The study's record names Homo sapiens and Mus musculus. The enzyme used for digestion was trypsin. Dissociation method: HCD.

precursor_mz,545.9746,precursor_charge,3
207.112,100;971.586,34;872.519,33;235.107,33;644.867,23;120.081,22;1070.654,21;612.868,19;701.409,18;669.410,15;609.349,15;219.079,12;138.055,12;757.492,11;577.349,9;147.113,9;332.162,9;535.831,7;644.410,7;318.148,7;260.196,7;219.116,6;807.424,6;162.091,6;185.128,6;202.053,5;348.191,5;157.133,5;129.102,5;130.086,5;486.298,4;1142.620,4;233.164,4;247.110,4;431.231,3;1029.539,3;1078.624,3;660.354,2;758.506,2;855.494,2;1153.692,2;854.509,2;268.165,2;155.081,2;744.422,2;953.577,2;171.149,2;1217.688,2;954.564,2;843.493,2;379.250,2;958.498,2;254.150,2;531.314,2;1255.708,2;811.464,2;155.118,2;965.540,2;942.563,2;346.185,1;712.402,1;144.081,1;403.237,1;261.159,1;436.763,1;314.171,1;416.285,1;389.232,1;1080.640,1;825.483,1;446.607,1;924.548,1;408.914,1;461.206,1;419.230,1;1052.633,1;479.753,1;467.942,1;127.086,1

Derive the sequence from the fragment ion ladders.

The precursor ion (m/z 545.9746, charge 3+) has a neutral mass of 1634.902 Da.

y series, C-terminal residue first, counted from water plus a proton (19.018):
y1 147.113: +128.095 = K
y2 260.196: +113.083 = L/I
y ion 644.410: +384.214 = a gap that this step does not resolve
y ion 757.492: +113.082 = L/I
y ion 872.519: +115.027 = D
y ion 971.586: +99.067 = V
y ion 1070.654: +99.068 = V
y ion 1217.688: +147.034 = M(+15.99)
Gap from the last y ion to MH+: 418.22 = a gap that this step does not resolve

The b series is read from the N-terminus and starts from a proton (1.007):
b2 235.107: +234.100 = a mass that would fit A + Y, or F + S, or H + P
b3 348.191: +113.084 = L/I
b4 419.230: +71.039 = A

Result: {234.100}LAM(+15.99)VVDL{384.214}LK, incomplete where a mass is shown. Any L could be I.

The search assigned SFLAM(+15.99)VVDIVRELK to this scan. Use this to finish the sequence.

SF weighs 234.100, for the gap of 234.100.
VRE weighs 384.212, for the gap of 384.214.
Total: 1634.907 Da calculated, 1634.902 Da from the precursor.

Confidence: 99%
Peak labels:
ion	m/z
y1	147.113
y2	260.196
y5	644.410
y6	757.492
y6^2+	379.250
y7	872.519
y7^2+	436.763
y8	971.586
y8^2+	486.298
y9	1070.654
y9^2+	535.831
y10	1217.688
y10^2+	609.349
y11^2+	644.867
y12^2+	701.409
y12^3+	467.942
b2	235.107
b3	348.191
b4	419.230
y1-H2O	129.102
y1-NH3	130.086
y7-H2O	854.509
y7-NH3	855.494
y8-H2O	953.577
y8-NH3	954.564
y10-CH4SO	1153.692
y10-CH4SO^2+	577.349
y11-CH4SO^2+	612.868
y12-CH4SO^2+	669.410
a2	207.112
int. LA-CO	157.133
int. LA	185.128
int. AM(+15.99)	219.079
int. M(+15.99)V-CO	219.116
int. FL-CO	233.164
int. M(+15.99)V	247.110
int. FL	261.159
int. VVD	314.171
int. AM(+15.99)V	318.148
int. LAM(+15.99)	332.162
int. LAM(+15.99)V	431.231
int. M(+15.99)VVD	461.206
immonium F	120.081